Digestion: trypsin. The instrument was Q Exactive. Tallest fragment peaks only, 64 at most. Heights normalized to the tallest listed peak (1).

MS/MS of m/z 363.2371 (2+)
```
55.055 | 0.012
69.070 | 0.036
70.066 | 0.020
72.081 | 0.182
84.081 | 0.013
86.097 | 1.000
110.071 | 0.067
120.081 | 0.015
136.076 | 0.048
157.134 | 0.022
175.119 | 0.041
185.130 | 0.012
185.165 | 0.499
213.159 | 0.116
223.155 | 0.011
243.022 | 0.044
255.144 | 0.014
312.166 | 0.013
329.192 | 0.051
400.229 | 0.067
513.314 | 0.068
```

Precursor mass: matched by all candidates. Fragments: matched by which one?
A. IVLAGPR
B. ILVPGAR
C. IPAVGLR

Chosen: A (IVLAGPR).

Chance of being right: 99%
Interpreted peaks:
mz,ion
70.066,immonium P
72.081,immonium V
86.097,immonium L/I
175.119,y1+
185.165,a2+
213.159,b2+
255.144,y2-NH3+
312.166,y3-NH3+
329.192,y3+
400.229,y4+
513.314,y5+